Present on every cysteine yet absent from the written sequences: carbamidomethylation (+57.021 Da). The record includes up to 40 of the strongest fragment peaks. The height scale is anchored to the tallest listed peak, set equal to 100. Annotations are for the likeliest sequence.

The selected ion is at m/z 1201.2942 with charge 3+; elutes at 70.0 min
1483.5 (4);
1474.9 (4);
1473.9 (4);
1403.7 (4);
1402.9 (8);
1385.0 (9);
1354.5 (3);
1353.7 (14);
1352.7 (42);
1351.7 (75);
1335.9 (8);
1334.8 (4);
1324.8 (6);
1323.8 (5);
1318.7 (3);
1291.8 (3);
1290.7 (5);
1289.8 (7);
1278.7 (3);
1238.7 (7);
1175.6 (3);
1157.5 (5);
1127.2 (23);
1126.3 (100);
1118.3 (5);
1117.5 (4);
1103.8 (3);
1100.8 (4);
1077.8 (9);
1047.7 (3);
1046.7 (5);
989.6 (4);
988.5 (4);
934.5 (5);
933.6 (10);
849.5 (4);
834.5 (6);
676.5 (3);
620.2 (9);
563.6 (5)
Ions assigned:
ion	m/z
y(7)	834.5
y(8) +V	933.6
y(9) +L	1046.7
y(10) +E	1175.6
y(11) +N	1289.8
y(12) +L	1402.9
y(13) +A	1473.9
y(19)^2	1077.8
y(20)^2 +P	1126.3
b(9)	988.5
b(11) +HL	1238.7
b(12) +L	1351.7
b(12)^2	676.5
b(20)^2	1100.8
b(23)^2 +LNE	1278.7
b(25)^2 +LV	1385.0
b(12)-17	1334.8
a(12)	1323.8
b(11)^2 or y(5)	620.2
y(8) M+1	934.5
y(9) M+1	1047.7
y(11) M+1	1290.7
b(12) M+1	1352.7
y(12) M+1	1403.7
y(13) M+1	1474.9
Putative peptide: SGNTFRPEVHLLPPPS(+27.99)EELALNELVTLTCLAR, probability 0.35
Neutral mass: 3600.861 Da

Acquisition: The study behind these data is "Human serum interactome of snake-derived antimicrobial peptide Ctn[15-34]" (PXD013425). The sample is from Homo sapiens. Proteins were cut into peptides with trypsin. The fragmentation method was CID, and the measurements were made on LTQ Orbitrap Velos. Expect fragment mass errors of up to 0.5 m/z.